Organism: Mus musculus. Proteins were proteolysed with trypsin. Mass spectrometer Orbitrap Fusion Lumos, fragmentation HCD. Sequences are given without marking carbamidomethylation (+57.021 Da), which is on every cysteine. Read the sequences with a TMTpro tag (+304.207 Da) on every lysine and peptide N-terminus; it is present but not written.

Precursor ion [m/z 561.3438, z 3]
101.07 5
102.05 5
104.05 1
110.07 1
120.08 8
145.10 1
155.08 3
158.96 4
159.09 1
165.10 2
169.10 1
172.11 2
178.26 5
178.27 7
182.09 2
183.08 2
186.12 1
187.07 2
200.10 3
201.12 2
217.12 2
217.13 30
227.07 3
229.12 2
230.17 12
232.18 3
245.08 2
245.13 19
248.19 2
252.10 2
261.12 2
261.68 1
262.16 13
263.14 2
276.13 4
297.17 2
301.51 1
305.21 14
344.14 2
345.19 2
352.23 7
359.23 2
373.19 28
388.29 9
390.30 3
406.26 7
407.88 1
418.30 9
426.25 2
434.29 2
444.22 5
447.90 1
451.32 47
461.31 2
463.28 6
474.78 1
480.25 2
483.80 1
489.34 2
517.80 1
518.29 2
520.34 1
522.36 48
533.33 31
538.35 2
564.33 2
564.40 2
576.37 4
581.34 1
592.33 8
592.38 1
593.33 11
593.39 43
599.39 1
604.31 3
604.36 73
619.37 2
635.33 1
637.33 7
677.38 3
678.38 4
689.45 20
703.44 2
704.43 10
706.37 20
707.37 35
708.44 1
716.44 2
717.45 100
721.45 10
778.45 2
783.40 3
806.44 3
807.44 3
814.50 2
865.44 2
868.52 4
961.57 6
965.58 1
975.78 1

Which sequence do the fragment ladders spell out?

The neutral mass calculated from the precursor m/z 561.3438 and charge 3+ is 1681.010 Da.

y series from the C-terminal end, starting value H2O + H+ (19.018):
y1 451.32: +432.30 = K(+304.21)
y2 522.36: +71.04 = A
y3 593.39: +71.03 = A
y4 721.45: +128.06 = Q
y5 868.52: +147.07 = F
y6 965.58: +97.06 = P
Whole peptide (MH+) minus the last y ion: 716.44 = an unassigned stretch

The b series is read from the N-terminus and starts from a proton (1.007):
b1 418.30: +417.29 = L/I with the terminal +304.21
b2 533.33: +115.03 = D
b3 604.36: +71.03 = A
b4 717.45: +113.09 = L/I
b5 814.50: +97.05 = P
b6 961.57: +147.07 = F

The peptide in the match is LDALPFQAAK, at 1681.006 Da by calculation. The steps do not tell L from I, so the letters chosen there are not shown by the ladders.

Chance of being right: 0.99
Annotated peaks: {"y1": 451.32, "y2": 522.36, "y2 2+": 261.68, "y3": 593.39, "y4": 721.45, "y5": 868.52, "y6": 965.58, "b1": 418.30, "b2": 533.33, "b3": 604.36, "b4": 717.45, "b5": 814.50, "b6": 961.57, "y1-NH3": 434.29, "y4-H2O": 703.44, "y4-NH3": 704.43, "y5-NH3 2+": 426.25, "y6-NH3 2+": 474.78, "a1": 390.30, "a3": 576.37, "a4": 689.45, "internal QA-CO": 172.11, "internal DA": 187.07, "internal QA": 200.10, "internal PF-CO": 217.13, "internal PF": 245.13, "internal FQ": 276.13, "internal PFQ": 373.19, "internal PFQA": 444.22, "Imm-Q": 101.07, "Imm-F": 120.08, "whole tag": 305.21}